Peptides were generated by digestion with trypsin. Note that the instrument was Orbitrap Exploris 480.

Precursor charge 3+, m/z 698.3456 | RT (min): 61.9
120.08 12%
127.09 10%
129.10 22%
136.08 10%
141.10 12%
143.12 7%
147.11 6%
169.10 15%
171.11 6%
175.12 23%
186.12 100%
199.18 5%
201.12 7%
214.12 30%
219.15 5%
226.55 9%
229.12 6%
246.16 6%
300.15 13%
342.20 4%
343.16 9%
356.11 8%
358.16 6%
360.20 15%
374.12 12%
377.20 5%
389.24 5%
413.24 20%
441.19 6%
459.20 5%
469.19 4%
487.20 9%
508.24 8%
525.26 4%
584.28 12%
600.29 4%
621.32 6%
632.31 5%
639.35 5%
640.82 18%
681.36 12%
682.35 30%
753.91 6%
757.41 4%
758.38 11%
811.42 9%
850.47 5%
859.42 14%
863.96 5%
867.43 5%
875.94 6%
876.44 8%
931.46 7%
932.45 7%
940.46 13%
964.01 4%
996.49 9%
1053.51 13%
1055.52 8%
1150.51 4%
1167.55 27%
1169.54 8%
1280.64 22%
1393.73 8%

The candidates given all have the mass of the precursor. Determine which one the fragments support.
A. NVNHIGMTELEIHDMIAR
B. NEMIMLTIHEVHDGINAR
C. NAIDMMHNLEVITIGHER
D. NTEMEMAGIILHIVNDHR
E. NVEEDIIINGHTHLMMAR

(E)
Count the b and y ions that match: 6 for A, 5 for B, 2 for C, 2 for D and 20 for E.

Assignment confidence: 99%
Matched peaks:
| m/z | ion |
|---|---|
| 175.12 | y1 |
| 186.12 | a2 |
| 201.12 | internal VE-CO |
| 214.12 | b2 |
| 229.12 | internal VE |
| 246.16 | y2 |
| 342.20 | internal DII |
| 343.16 | b3 |
| 356.11 | internal EED-H2O |
| 358.16 | internal VEE |
| 374.12 | internal EED |
| 377.20 | y3 |
| 487.20 | internal EEDI |
| 508.24 | y4 |
| 584.28 | y10++ |
| 621.32 | y5 |
| 632.31 | y11-NH3++ |
| 640.82 | y11++ |
| 753.91 | y13++ |
| 758.38 | y6 |
| 811.42 | y14++ |
| 859.42 | y7 |
| 867.43 | y15-NH3++ |
| 875.94 | y15++ |
| 876.44 | y15++ M+1 |
| 931.46 | y16-H2O++ |
| 940.46 | y16++ |
| 996.49 | y8 |
| 1053.51 | y9 |
| 1167.55 | y10 |
| 1280.64 | y11 |
| 1393.73 | y12 |